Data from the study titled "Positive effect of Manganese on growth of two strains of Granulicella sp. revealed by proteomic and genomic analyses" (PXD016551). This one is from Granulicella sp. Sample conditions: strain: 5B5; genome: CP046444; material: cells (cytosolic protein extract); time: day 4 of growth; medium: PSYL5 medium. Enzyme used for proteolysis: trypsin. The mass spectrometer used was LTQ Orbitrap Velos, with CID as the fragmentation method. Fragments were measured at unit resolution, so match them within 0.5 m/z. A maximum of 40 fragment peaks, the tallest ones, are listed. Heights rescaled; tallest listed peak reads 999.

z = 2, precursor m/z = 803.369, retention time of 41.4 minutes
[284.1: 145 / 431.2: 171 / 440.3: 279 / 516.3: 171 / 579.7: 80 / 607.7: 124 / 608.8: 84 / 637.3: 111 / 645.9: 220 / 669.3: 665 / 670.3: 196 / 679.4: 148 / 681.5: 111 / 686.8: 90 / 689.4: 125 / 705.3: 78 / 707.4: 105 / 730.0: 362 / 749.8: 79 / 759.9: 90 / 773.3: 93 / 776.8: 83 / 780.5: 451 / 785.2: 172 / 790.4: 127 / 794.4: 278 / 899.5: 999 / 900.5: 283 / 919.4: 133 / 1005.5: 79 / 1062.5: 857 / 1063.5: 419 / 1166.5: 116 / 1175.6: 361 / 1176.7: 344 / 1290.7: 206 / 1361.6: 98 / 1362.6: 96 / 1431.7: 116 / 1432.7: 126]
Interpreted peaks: 440.3 is y3; 669.3 is y6; 899.5 is y8; 1062.5 is y9; 1175.6 is y10; 1290.7 is y11; 645.9 is y11²⁺; 1361.6 is y12; 681.5 is y12²⁺; 730.0 is y13²⁺; 431.2 is b4; 707.4 is b6; 1166.5 is b11; 1431.7 is b13; 689.4 is b6-H2O; 790.4 is b7-H2O; 919.4 is b8-H2O; 516.3 is a5; 679.4 is a6; 794.4 is precursor-H2O²⁺; 670.3 is y6 M+1; 900.5 is y8 M+1; 1063.5 is y9 M+1; 1362.6 is y12 M+1; 1432.7 is b13 M+1
Likeliest peptide: FPADLYTEGGDQHR
Confidence: 0.99
Modified residues: none; Formula: C70H100N20O24; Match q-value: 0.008; Neutral mass: 1604.723 Da